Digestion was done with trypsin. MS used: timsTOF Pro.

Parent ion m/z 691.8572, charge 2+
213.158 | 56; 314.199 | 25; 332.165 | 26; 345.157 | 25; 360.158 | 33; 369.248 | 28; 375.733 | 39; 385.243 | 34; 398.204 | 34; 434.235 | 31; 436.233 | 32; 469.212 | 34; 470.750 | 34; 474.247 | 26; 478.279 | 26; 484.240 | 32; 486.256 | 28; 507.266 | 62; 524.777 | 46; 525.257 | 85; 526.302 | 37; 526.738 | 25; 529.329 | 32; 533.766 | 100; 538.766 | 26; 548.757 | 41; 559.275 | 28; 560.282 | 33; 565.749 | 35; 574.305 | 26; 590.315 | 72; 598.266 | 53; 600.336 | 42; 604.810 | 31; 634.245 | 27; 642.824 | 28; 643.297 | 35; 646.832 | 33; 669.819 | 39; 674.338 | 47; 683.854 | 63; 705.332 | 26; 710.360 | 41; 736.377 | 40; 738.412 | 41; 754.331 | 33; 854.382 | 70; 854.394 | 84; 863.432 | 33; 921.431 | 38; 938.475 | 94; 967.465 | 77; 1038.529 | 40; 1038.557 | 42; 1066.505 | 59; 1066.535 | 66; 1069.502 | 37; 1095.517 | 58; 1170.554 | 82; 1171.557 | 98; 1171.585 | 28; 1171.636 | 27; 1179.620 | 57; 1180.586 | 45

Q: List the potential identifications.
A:
* VLTMDLHAGQIQG: 0.99

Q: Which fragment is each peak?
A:
* 533.766 = b10²⁺
* 1171.557 = y11 iso1
* 938.475 = b9
* 525.257 = b10-NH3²⁺
* 1170.554 = y11
* 590.315 = b11²⁺
* 1066.535 = b10
* 1179.620 = b11
* 213.158 = b2
* 710.360 = y7
* 921.431 = y9-NH3
* 1069.502 = y10
* 863.432 = b8-H2O
* 360.158 = int MDL
* 560.282 = b5
* 526.738 = y10-NH3²⁺

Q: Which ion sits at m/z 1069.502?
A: The peak at m/z 1069.502 comes from y10, that is, the last 10 residues (MDLHAGQIQG), charge 1+.

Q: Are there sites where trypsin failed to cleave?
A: No site was missed.

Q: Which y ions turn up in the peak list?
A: y7, y10 and y11.